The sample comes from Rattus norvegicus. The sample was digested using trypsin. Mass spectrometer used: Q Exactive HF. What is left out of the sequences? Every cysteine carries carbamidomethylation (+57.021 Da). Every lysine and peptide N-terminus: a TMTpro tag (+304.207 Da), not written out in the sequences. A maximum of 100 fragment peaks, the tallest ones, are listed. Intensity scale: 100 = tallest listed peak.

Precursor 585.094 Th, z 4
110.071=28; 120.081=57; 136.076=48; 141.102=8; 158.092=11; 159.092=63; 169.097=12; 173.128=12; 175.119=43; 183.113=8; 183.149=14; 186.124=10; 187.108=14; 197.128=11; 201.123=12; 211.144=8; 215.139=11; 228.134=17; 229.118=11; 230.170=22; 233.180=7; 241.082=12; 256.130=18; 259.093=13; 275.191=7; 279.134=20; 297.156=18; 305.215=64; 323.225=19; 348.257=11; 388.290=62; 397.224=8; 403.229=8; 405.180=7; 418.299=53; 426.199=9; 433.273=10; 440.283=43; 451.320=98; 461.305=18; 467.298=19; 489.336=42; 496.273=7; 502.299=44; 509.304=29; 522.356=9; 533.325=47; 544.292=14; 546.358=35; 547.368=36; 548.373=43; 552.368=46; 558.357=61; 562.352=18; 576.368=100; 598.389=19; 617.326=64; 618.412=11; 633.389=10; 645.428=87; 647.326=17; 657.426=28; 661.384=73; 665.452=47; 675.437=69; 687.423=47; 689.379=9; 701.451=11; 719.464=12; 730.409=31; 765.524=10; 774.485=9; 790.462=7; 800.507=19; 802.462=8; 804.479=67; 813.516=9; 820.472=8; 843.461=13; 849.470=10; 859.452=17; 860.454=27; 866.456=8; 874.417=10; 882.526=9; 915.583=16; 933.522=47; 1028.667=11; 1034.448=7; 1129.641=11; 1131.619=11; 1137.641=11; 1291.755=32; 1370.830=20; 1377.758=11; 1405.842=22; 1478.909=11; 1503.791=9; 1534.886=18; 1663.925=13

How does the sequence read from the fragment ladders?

At charge 4+, a precursor m/z of 585.094 gives a neutral mass of 2336.347 Da.

y series | from C-terminus | start H2O + H+ (19.018):
y1 175.119: +156.101 = R
y3 403.229: +228.110 = a gap that may be D + L/I, or E + V, or M + P (this step gives no order)
y4 502.299: +99.070 = V
y5 617.326: +115.027 = D
y6 730.409: +113.083 = L/I
y7 859.452: +129.043 = E
y8 1291.755: +432.303 = K(+304.21)
Mass difference, last y ion to MH+: 1045.60 = residues not identified by this step

b ladder from the N-terminus, baseline proton = 1.007:
b1 418.299: +417.292 = L/I with the terminal +304.21
b2 489.336: +71.037 = A
b3 576.368: +87.032 = S
b4 675.437: +99.069 = V
b5 804.479: +129.042 = E
b6 933.522: +129.043 = E
b8 1478.909: +545.387 = a gap that may be K(+304.21) + L/I (this step gives no order)

b 933.522 plus y 1291.755 differs from the neutral mass plus two protons by 113.08 = L/I

Reading, N- to C-terminus: LASVEELKELDV(228.110 Da)R (unresolved stretches are given as masses). Leu and Ile weigh the same, so both are written L.

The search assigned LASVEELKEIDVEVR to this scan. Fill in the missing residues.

Gap 228.110 -> EV (228.111)
Total: 2336.345 Da calculated, 2336.347 Da from the precursor.

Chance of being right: 99%
Matched peaks: 576.37: b3, 675.44: b4, 804.48: b5, 305.22: cleaved tag, 617.33: y5, 558.36: b3-H2O, 418.30: b1, 933.52: b6, 502.30: y4, 175.12: y1, 548.37: a3, 489.34: b2, 1291.76: y8, 730.41: y6, 657.43: b4-H2O, 859.45: y7, 158.09: y1-NH3, 1478.91: b8, 403.23: y3, 790.46: internal KEID